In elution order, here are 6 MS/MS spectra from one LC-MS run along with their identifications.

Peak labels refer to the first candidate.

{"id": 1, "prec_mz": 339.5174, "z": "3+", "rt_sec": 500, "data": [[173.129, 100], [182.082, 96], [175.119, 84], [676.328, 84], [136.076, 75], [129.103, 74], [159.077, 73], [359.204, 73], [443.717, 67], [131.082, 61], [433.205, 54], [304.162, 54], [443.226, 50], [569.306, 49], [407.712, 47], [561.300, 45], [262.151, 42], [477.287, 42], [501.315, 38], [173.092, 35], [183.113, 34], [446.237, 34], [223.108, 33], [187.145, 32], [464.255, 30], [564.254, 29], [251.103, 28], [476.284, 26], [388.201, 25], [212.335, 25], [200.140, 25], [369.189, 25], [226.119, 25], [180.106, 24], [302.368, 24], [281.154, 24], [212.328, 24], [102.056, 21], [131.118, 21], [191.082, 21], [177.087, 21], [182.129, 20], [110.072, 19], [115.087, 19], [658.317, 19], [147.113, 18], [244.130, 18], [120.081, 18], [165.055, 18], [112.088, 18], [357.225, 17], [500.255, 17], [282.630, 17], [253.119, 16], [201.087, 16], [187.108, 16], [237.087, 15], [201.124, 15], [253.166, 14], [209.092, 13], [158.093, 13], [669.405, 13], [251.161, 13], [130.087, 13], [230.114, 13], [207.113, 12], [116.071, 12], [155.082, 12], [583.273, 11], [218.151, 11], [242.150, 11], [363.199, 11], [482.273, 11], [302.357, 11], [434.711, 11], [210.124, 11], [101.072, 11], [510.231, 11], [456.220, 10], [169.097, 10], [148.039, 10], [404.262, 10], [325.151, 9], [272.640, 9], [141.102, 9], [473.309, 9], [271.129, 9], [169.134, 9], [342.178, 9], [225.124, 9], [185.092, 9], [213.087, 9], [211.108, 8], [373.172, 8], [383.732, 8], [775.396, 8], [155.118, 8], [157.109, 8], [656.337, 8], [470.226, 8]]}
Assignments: 175.12 = y1+ +R | 304.16 = y2+ +E | 433.21 = y3+ +E | 561.30 = y4+ +K | 281.15 = y4++ | 676.33 = y5+ +D | 775.40 = y6+ +V | 388.20 = y6++ | 242.15 = b2+ +IQ | 157.11 = y1-H2O+ | 158.09 = y1-NH3+ | 272.64 = y4-NH3++ | 658.32 = y5-H2O+ | 443.23 = y7-H2O++ | 443.72 = y7-NH3++ | 225.12 = b2-NH3+ | 373.17 = internal DKE | 101.07 = Q immonium | 102.06 = E immonium | 112.09 = R-NH3 immonium
Candidates:
- IQVDKEER (99%)
Modifications: none; Chemical formula: C42H73N13O16; Share of listed intensity explained: 25%; Precursor neutral mass: 1015.530 Da; Termini: one end was not made by the enzyme

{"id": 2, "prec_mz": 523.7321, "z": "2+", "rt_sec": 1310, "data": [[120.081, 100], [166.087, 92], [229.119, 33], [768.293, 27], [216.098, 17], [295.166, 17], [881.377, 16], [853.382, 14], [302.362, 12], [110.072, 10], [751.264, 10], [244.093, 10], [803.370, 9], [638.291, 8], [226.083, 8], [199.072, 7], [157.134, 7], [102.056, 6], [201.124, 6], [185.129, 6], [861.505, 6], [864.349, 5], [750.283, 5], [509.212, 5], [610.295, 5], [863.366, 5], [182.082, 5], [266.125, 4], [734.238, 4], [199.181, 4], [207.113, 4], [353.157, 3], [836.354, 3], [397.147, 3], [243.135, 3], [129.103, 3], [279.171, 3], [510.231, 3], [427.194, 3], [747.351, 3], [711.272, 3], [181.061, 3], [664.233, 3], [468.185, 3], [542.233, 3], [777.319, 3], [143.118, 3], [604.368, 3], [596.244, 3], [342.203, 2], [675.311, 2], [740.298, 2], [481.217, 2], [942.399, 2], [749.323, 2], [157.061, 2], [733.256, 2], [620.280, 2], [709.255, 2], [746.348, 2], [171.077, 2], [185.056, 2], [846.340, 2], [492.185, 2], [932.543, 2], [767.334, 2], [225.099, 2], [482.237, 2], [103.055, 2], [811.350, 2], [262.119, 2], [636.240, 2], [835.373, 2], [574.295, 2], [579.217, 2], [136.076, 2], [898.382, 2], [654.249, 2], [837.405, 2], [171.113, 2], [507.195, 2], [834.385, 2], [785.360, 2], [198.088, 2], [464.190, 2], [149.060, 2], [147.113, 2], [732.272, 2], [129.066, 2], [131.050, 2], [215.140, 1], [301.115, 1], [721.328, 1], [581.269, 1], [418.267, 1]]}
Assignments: 166.09 = y1+ +F | 279.17 = y2+ +L | 675.31 = y6+ | 746.35 = y7+ +A | 803.37 = y8+ +G | 244.09 = b2+ +NE | 301.12 = b3+ +G | 509.21 = b5+ +AH | 596.24 = b6+ +S | 711.27 = b7+ +D | 768.29 = b8+ +G | 881.38 = b9+ +L | 785.36 = y8-H2O+ | 226.08 = b2-H2O+ | 492.19 = b5-NH3+ | 579.22 = b6-NH3+ | 750.28 = b8-H2O+ | 751.26 = b8-NH3+ | 863.37 = b9-H2O+ | 864.35 = b9-NH3+ | 216.10 = a2+ | 481.22 = a5+ | 740.30 = a8+ | 853.38 = a9+ | 129.07 = internal GA | 143.12 = internal GL-CO | 171.11 = internal GL | 225.10 = internal HS | 266.13 = internal GAH | 353.16 = internal GAHS | 397.15 = internal HSDG | 102.06 = E immonium | 110.07 = H immonium | 120.08 = F immonium
Candidates:
- NEGAHSDGLF (99%)
Modifications: none; Chemical formula: C44H63N13O17; Share of listed intensity explained: 63%; Precursor neutral mass: 1045.450 Da; Termini: one end was not made by the enzyme

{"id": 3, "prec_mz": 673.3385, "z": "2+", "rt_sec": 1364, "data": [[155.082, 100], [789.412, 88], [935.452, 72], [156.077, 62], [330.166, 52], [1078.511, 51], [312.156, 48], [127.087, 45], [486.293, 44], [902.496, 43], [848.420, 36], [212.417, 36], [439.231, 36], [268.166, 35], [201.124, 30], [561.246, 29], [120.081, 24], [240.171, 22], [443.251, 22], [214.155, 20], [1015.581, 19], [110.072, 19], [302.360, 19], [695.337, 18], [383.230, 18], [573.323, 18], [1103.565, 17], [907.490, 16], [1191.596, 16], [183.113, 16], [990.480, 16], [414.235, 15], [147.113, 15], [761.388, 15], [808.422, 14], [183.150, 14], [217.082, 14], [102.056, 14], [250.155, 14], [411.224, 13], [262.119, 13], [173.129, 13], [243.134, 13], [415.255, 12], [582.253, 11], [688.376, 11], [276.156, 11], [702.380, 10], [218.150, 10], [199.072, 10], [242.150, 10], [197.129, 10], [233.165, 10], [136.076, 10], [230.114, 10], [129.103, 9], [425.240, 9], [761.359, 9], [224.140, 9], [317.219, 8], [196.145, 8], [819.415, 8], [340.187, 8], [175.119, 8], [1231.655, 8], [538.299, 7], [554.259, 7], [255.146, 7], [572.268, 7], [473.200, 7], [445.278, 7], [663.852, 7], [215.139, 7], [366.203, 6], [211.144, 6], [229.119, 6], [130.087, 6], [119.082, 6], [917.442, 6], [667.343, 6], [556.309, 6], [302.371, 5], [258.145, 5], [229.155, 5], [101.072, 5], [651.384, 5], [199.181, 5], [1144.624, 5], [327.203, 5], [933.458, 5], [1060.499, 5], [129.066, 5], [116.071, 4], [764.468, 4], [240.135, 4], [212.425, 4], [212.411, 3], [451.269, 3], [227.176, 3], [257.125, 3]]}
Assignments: 147.11 = y1+ +K | 276.16 = y2+ +E | 486.29 = y4+ +PI | 573.32 = y5+ +S | 761.39 = y7+ +GM | 848.42 = y8+ +S | 935.45 = y9+ +S | 1078.51 = y10+ +E(me) | 1191.60 = y11+ +I | 155.08 = b2+ +GP | 268.17 = b3+ +I | 411.22 = b4+ +E(me) | 129.10 = y1-H2O+ | 130.09 = y1-NH3+ | 258.15 = y2-H2O+ | 917.44 = y9-H2O+ | 1060.50 = y10-H2O+ | 250.16 = b3-H2O+ | 127.09 = a2+ | 240.17 = a3+ | 383.23 = a4+ | 340.19 = internal PIE | 102.06 = E immonium
Candidates:
- GPIE(me)SSGMSPIEK (90%)
Modifications: methylation on E4; Chemical formula: C57H96N14O21S; Share of listed intensity explained: 35%; Precursor neutral mass: 1344.662 Da

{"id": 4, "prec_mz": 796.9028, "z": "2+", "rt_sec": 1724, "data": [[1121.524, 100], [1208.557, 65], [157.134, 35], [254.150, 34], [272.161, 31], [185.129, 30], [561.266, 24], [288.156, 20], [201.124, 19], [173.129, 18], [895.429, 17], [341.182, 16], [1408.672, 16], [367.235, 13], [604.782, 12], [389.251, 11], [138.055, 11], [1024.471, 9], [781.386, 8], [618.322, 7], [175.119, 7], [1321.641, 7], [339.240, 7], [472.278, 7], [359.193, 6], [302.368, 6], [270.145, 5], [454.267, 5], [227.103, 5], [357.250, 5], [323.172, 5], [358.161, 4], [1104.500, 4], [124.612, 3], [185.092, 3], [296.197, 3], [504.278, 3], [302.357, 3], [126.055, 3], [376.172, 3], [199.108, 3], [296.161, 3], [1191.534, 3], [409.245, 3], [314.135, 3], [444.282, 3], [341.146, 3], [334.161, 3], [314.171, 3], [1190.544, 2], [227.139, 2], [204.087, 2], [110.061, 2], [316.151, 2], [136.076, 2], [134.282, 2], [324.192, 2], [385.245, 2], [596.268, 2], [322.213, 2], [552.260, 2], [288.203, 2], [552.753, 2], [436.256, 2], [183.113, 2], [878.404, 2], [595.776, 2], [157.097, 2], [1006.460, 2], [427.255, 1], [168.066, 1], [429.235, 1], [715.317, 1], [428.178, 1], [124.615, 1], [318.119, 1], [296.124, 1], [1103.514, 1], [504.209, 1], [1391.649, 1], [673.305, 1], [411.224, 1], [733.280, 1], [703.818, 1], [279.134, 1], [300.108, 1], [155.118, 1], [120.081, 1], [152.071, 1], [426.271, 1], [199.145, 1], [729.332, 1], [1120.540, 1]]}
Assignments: 175.12 = y1+ +R | 288.20 = y2+ +L | 389.25 = y3+ +T | 504.28 = y4+ +D | 618.32 = y5+ +N | 781.39 = y6+ +Y | 895.43 = y7+ +N | 1024.47 = y8+ +Q(deam) | 1121.52 = y9+ +P | 561.27 = y9++ | 1208.56 = y10+ +S | 604.78 = y10++ | 1321.64 = y11+ +I | 1408.67 = y12+ +S | 185.13 = b2+ +AI | 272.16 = b3+ +S | 385.25 = b4+ +I | 472.28 = b5+ +S | 878.40 = y7-NH3+ | 1006.46 = y8-H2O+ | 1103.51 = y9-H2O+ | 1104.50 = y9-NH3+ | 552.26 = y9-H2O++ | 552.75 = y9-NH3++ | 1190.54 = y10-H2O+ | 1191.53 = y10-NH3+ | 595.78 = y10-H2O++ | 596.27 = y10-NH3++ | 1391.65 = y12-NH3+ | 254.15 = b3-H2O+ | 367.24 = b4-H2O+ | 454.27 = b5-H2O+ | 157.13 = a2+ | 357.25 = a4+ | 444.28 = a5+ | 157.10 = internal SP-CO | 173.13 = internal IS-CO | 183.11 = internal IS-H2O | 185.09 = internal SP | 199.11 = internal PQ(deam)-CO | 201.12 = internal IS | 227.10 = internal PQ(deam) | 270.15 = internal SIS-H2O | 288.16 = internal SIS | 296.12 = internal SPQ(deam)-H2O | 314.14 = internal SPQ(deam) | 341.15 = internal PQ(deam)N | 428.18 = internal SPQ(deam)N | 504.21 = internal PQ(deam)NY | 733.28 = internal PQ(deam)NYND | 136.08 = Y immonium
Candidates:
- AISISPQ(deam)NYNDTLR (99%)
Modifications: deamidation on Q7; Chemical formula: C68H109N19O25; Share of listed intensity explained: 82%; Precursor neutral mass: 1591.791 Da

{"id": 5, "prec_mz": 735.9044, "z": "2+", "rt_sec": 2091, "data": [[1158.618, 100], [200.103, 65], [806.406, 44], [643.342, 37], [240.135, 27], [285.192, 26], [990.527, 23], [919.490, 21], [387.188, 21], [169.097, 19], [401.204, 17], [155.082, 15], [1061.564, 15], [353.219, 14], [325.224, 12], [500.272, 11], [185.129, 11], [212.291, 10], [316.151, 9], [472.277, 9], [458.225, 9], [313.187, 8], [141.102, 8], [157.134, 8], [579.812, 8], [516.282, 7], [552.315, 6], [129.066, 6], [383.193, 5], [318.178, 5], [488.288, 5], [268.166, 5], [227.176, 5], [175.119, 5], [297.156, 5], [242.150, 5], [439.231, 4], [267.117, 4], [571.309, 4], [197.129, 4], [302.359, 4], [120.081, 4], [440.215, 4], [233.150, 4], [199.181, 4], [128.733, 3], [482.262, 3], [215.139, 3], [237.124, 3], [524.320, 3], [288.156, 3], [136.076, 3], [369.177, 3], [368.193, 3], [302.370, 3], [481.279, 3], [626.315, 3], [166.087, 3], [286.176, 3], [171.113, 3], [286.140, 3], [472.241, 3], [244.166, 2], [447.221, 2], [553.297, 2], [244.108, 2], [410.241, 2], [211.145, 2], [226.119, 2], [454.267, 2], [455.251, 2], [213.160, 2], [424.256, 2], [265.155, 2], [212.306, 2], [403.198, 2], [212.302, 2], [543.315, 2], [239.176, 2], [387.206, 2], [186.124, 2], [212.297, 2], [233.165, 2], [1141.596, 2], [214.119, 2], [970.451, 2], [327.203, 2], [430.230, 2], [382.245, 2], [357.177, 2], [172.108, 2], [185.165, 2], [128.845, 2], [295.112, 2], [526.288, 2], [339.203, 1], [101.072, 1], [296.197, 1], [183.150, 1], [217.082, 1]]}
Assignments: 175.12 = y1+ +R | 318.18 = y2+ +E(me) | 447.22 = y3+ +E | 643.34 = y5+ +PV | 806.41 = y6+ +Y | 919.49 = y7+ +I | 990.53 = y8+ +A | 1061.56 = y9+ +A | 1158.62 = y10+ +P | 579.81 = y10++ | 129.07 = b2+ +AG | 200.10 = b3+ +A | 313.19 = b4+ +L | 410.24 = b5+ +P | 481.28 = b6+ +A | 552.32 = b7+ +A | 626.32 = y5-NH3+ | 1141.60 = y10-NH3+ | 101.07 = a2+ | 172.11 = a3+ | 285.19 = a4+ | 382.25 = a5+ | 524.32 = a7+ | 141.10 = internal PA-CO | 157.13 = internal AL-CO | 169.10 = internal PA | 183.15 = internal LP-CO | 185.13 = internal AL | 197.13 = internal PV | 211.15 = internal LP | 240.14 = internal PAA | 242.15 = internal GAL | 339.20 = internal GALP | 353.22 = internal ALPA | 516.28 = internal PAAIY | 136.08 = Y immonium
Candidates:
- AGALPAAIYPVEE(me)R (85%)
Modifications: methylation on E13; Chemical formula: C67H107N17O20; Share of listed intensity explained: 65%; Precursor neutral mass: 1469.794 Da

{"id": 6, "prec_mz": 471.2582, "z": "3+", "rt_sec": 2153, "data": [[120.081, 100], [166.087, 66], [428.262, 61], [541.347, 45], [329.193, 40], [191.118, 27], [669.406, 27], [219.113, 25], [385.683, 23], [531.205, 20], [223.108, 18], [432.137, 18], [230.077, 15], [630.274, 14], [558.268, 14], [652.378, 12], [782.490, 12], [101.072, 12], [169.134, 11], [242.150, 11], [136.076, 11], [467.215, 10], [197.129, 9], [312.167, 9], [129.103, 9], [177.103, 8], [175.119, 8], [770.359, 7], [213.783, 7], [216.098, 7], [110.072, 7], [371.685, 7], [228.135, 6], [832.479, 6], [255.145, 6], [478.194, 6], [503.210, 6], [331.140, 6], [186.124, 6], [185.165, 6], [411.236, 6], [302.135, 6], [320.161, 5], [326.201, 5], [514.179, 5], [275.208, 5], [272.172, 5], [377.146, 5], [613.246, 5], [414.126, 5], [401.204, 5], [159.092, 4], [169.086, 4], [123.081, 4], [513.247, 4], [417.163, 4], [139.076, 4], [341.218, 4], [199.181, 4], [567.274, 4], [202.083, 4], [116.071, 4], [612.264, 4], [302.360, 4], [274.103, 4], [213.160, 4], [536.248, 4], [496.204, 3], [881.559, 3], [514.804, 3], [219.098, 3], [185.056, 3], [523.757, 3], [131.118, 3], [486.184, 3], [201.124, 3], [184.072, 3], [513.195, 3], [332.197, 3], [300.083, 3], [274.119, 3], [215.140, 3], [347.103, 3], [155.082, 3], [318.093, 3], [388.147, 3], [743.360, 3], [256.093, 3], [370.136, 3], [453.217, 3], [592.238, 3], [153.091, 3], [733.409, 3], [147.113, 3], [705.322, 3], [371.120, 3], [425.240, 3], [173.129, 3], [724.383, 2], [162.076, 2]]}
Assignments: 175.12 = y1+ +R | 272.17 = y2+ +P | 329.19 = y3+ +G | 428.26 = y4+ +V | 541.35 = y5+ +I | 669.41 = y6+ +Q | 782.49 = y7+ +L | 881.56 = y8+ +V | 230.08 = b2+ +ND | 432.14 = b4+ +SD | 531.21 = b5+ +V | 630.27 = b6+ +V | 743.36 = b7+ +L | 255.15 = y2-NH3+ | 312.17 = y3-NH3+ | 411.24 = y4-NH3+ | 652.38 = y6-NH3+ | 300.08 = b3-NH3+ | 414.13 = b4-H2O+ | 513.20 = b5-H2O+ | 514.18 = b5-NH3+ | 612.26 = b6-H2O+ | 613.25 = b6-NH3+ | 202.08 = a2+ | 503.21 = a5+ | 302.14 = internal SDV | 318.09 = internal DSD | 341.22 = internal VLQ | 401.20 = internal SDVV | 417.16 = internal DSDV | 101.07 = Q immonium
Candidates:
- NDSDVVLQIVGPR (99%)
Modifications: none; Chemical formula: C60H102N18O21; Share of listed intensity explained: 40%; Precursor neutral mass: 1410.753 Da; Termini: one end was not made by the enzyme

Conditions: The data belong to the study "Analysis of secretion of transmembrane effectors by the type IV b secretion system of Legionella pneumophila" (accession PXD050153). The sample material stems from Legionella pneumophila. Protein digestion was performed with trypsin. Fragmentation: HCD; instrument: Q Exactive.